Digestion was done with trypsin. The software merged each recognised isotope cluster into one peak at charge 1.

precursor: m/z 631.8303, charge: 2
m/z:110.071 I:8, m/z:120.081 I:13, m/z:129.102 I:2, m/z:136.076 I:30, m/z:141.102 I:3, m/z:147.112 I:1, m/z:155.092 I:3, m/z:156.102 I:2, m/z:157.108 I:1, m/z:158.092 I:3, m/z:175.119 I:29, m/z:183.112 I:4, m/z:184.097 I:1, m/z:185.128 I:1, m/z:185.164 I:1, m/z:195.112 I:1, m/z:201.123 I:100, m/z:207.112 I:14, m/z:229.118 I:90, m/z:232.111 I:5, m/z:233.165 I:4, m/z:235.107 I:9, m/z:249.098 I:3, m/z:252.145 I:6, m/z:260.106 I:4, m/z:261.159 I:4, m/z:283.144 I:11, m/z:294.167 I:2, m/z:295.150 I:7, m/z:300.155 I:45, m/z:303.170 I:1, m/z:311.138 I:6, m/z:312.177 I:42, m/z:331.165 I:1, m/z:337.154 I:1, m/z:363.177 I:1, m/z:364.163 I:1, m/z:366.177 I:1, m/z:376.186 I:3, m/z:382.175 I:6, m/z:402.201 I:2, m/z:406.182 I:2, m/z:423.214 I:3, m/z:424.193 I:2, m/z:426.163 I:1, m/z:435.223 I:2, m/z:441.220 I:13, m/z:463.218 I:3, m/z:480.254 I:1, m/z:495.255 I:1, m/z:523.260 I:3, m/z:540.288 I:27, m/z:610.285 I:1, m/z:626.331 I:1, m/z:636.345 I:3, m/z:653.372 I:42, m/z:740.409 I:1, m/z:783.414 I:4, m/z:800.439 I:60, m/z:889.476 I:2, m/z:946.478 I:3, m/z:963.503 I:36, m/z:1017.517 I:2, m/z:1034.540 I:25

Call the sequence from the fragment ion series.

The neutral mass calculated from the precursor m/z 631.8303 and charge 2+ is 1261.646 Da.

y ladder, read from the C-terminal end, beginning with water plus a proton (19.018):
y1 175.119: +156.101 = R
y2 312.177: +137.058 = H
y3 441.220: +129.043 = E
y4 540.288: +99.068 = V
y5 653.372: +113.084 = L/I
y6 800.439: +147.067 = F
y7 963.503: +163.064 = Y
y8 1034.540: +71.037 = A
Interval from the last y ion to the full peptide (MH+): 228.11 = perhaps D + L/I, or E + V (order unknown)

b ions in order from the N-terminus, measured from a proton (1.007):
b2 229.118: +228.111 = perhaps D + L/I, or E + V, or M + P (order unknown)
b3 300.155: +71.037 = A
b4 463.218: +163.063 = Y
b5 610.285: +147.067 = F

Combined: <gap 228.111>AYFLVEHR. These steps give only the mass of each gap. Mass does not tell L from I, so L stands for either.

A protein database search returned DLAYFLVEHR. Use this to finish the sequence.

The gap of 228.111 is DL, calculated 228.111.
Its calculated mass is 1261.646 Da, and the precursor gives 1261.646.

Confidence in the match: secure
Peak labels:
- 175.119: y1
- 312.177: y2
- 441.220: y3
- 540.288: y4
- 653.372: y5
- 800.439: y6
- 963.503: y7
- 1034.540: y8
- 229.118: b2
- 300.155: b3
- 463.218: b4
- 610.285: b5
- 157.108: y1-H2O
- 158.092: y1-NH3
- 294.167: y2-H2O
- 295.150: y2-NH3
- 423.214: y3-H2O
- 424.193: y3-NH3
- 523.260: y4-NH3
- 636.345: y5-NH3
- 783.414: y6-NH3
- 946.478: y7-NH3
- 1017.517: y8-NH3
- 201.123: a2
- 435.223: a4
- 185.128: LA internal
- 207.112: AY-CO internal
- 233.165: FL-CO internal
- 235.107: AY internal
- 261.159: FL internal
- 283.144: YF-CO internal
- 311.138: YF internal
- 366.177: VEH internal
- 382.175: AYF internal
- 110.071: imm. H
- 120.081: imm. F
- 136.076: imm. Y